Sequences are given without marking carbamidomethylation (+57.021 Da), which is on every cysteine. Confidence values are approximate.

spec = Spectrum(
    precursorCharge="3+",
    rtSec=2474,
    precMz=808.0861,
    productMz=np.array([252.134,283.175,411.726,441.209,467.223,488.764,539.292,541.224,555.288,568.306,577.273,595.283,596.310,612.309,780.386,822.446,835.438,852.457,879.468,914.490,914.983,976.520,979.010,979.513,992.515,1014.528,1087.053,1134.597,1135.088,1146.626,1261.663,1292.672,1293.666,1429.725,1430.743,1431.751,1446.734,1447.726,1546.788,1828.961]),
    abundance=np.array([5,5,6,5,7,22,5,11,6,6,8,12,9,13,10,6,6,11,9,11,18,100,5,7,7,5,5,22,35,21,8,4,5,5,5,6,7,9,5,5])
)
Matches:
  GPPGSAGAPGKDGLNGLPGPIGPP[Oxidation]GP[Oxidation]R, very weak
  GPPGSAGAPGKDGLNGLPGPIGP[Oxidation]P[Oxidation]GPR, very weak
Same sequence; the site is what is uncertain.
Precursor neutral mass: 2421.236 Da
Identified fragments for the leading candidate: b3 252.134 | internal-PGK 283.175 | y8^2 411.726 | y4-NH3 441.209 | b6 467.223 | y10^2 488.764 | y5 555.288 | internal-PGKDGL 568.306 | b8-H2O 577.273 | b8 595.283 | y6 612.309 | y8 822.446 | y9 879.468 | y19^2 914.490 | y19^2 iso1 914.983 | y10 976.520 | y25^2 1134.597 | y12 1146.626 | b17 1446.734 | b17 iso1 1447.726

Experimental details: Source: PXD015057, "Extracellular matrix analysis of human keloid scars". The sample was sourced from Homo sapiens. Sample details: material: dermis (de-epithelialized skin); extract: 4 M guanidine hydrochloride (integral ECM fraction). Proteins were digested with trypsin. The mass spectrometer used for acquisition was Q Exactive.